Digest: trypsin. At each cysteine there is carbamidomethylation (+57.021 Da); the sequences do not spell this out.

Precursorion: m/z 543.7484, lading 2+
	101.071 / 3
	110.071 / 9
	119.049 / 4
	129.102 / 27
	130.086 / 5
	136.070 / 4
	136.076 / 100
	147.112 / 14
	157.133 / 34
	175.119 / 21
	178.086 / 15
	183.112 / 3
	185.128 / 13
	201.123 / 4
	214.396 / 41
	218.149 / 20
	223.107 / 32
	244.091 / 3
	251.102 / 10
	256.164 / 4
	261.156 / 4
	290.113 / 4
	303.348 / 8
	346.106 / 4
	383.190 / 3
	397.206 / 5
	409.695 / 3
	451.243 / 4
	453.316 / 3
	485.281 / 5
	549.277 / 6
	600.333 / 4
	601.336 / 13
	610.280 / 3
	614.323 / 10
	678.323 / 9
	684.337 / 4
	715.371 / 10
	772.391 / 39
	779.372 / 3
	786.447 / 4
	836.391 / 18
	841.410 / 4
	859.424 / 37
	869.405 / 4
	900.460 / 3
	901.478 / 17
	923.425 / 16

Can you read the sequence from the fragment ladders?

The precursor ion (m/z 543.7484, charge 2+) has a neutral mass of 1085.482 Da.

We read the y series from the C-terminus, starting from water plus a proton (19.018):
y1 175.119: +156.101 = R
y(n) 549.277: +374.158 = a gap, not read here
y(n) 678.323: +129.046 = E
y(n) 779.372: +101.049 = T
y(n) 836.391: +57.019 = G
y(n) 923.425: +87.034 = S
End of the y ladder to MH+: 163.06 = Y

Result: YSGTE[374.158]R, incomplete where a mass is shown.

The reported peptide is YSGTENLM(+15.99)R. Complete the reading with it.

374.158 = NLM(+15.99) (calculated 374.162)
Total: 1085.481 Da calculated, 1085.482 Da from the precursor.

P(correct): 0.99
Explained peaks:
y1	175.12
y4	549.28
y5	678.32
y6	779.37
y7	836.39
y8	923.43
b2	251.10
y4-CH4SO	485.28
y5-CH4SO	614.32
y6-CH4SO	715.37
y7-CH4SO	772.39
y7-H2O(2+)	409.70
y8-CH4SO	859.42
b3-H2O	290.11
a2	223.11
Imm-Y	136.08